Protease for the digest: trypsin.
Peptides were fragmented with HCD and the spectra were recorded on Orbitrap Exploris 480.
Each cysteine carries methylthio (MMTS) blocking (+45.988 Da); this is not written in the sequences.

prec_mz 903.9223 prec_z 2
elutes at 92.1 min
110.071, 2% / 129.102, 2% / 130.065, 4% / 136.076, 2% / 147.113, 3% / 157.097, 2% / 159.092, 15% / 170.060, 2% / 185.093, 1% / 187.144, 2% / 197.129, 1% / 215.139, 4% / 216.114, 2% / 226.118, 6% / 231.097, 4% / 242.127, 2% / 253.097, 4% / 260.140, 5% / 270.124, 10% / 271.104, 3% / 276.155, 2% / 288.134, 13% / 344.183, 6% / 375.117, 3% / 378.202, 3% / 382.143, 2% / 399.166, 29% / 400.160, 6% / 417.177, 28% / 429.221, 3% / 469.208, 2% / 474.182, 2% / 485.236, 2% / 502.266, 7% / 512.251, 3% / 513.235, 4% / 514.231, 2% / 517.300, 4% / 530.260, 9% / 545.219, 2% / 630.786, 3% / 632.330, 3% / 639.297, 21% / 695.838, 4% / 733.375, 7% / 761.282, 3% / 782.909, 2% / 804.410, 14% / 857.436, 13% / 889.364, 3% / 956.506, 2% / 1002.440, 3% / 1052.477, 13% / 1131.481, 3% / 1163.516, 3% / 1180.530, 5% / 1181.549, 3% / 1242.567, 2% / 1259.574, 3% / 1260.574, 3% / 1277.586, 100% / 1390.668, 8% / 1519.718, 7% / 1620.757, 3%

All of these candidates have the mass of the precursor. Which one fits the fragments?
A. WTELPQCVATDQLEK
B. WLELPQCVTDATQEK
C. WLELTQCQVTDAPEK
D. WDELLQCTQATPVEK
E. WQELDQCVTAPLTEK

A, namely WTELPQCVATDQLEK.

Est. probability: 99%
Identified fragments: 1277.586 (y11); 399.166 (b3-18); 417.177 (b3); 639.297 (y11(2+)); 159.092 (W immonium); 804.410 (y7); 1052.477 (y9); 288.134 (b2); 270.124 (b2-18); 530.260 (b4); 1390.668 (y12); 1519.718 (y13); 502.266 (a4); 733.375 (y6); 226.118 (internal PQ); 344.183 (internal TEL); 1180.530 (y10); 260.140 (a2); 695.838 (y12(2+)); 517.300 (y4); 231.097 (internal TE); 630.786 (y11-17(2+)); 1260.574 (y11-18 13C); 512.251 (b4-18); 1259.574 (y11-18); 1620.757 (y14); 632.330 (y5); 147.113 (y1); 1163.516 (y10-17); 375.117 (internal PQC); 276.155 (y2); 474.182 (internal PQCV); 129.102 (y1-18); 545.219 (internal PQCVA)